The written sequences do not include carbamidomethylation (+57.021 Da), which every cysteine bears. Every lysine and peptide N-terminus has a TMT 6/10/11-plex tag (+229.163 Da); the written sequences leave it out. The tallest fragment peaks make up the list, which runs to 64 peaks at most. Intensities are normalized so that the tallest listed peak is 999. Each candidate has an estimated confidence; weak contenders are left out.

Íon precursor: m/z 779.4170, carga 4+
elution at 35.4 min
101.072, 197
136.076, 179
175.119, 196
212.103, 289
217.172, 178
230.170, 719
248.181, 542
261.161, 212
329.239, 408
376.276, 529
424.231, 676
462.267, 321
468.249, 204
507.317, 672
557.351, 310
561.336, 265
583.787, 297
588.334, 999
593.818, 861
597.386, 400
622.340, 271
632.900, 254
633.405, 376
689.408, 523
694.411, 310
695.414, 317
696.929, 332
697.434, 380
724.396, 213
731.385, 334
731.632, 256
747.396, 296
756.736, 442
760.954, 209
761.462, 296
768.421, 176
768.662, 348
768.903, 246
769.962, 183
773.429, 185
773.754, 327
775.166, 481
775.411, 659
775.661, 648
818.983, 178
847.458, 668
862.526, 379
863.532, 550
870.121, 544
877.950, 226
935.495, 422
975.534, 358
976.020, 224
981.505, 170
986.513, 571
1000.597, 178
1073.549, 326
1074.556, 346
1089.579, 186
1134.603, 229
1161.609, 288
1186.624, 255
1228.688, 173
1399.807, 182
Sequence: VLRPQVTAVAQQNQGEAPEPQDMK, carrying a sodium ion in place of a proton (+21.982 Da) at an undetermined site
Confidence: 40%
Not ruled out: n/a
Fragment ions:
101.072, 197 <Q immonium>
136.076, 179 <n/a>
175.119, 196 <n/a>
212.103, 289 <n/a>
217.172, 178 <n/a>
230.170, 719 <whole tag>
248.181, 542 <n/a>
261.161, 212 <n/a>
329.239, 408 <b1>
376.276, 529 <y1>
424.231, 676 <y5 2+>
462.267, 321 <n/a>
468.249, 204 <n/a>
507.317, 672 <y2>
557.351, 310 <n/a>
561.336, 265 <n/a>
583.787, 297 <n/a>
588.334, 999 <n/a>
593.818, 861 <n/a>
597.386, 400 <b9 2+>
622.340, 271 <y3>
632.900, 254 <b10 2+>
633.405, 376 <b10 2+ 13C>
689.408, 523 <n/a>
694.411, 310 <n/a>
695.414, 317 <n/a>
696.929, 332 <b11 2+>
697.434, 380 <b11 2+ 13C>
724.396, 213 <n/a>
731.385, 334 <n/a>
731.632, 256 <n/a>
747.396, 296 <n/a>
756.736, 442 <n/a>
760.954, 209 <b12 2+>
761.462, 296 <b12 2+ 13C>
768.421, 176 <n/a>
768.662, 348 <n/a>
768.903, 246 <n/a>
769.962, 183 <n/a>
773.429, 185 <n/a>
773.754, 327 <n/a>
775.166, 481 <parent-NH3 4+>
775.411, 659 <parent-NH3 4+ 13C>
775.661, 648 <parent-NH3 4+ 13C2>
818.983, 178 <n/a>
847.458, 668 <y5>
862.526, 379 <n/a>
863.532, 550 <n/a>
870.121, 544 <n/a>
877.950, 226 <n/a>
935.495, 422 <n/a>
975.534, 358 <n/a>
976.020, 224 <n/a>
981.505, 170 <n/a>
986.513, 571 <n/a>
1000.597, 178 <n/a>
1073.549, 326 <y7>
1074.556, 346 <y7 13C>
1089.579, 186 <n/a>
1134.603, 229 <b19 2+>
1161.609, 288 <n/a>
1186.624, 255 <n/a>
1228.688, 173 <n/a>
1399.807, 182 <n/a>

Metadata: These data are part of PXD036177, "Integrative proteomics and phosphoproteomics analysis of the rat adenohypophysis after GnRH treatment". The biological source of the sample is Rattus norvegicus. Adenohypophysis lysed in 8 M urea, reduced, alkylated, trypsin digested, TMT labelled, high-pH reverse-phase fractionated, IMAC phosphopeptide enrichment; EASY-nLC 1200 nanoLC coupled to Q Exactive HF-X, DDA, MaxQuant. Sample details: material: adenohypophysis; multiplexed conditions: negative control and GnRH (gonadorelin) treated. Protein cleavage by trypsin. Fragmentation mode: HCD.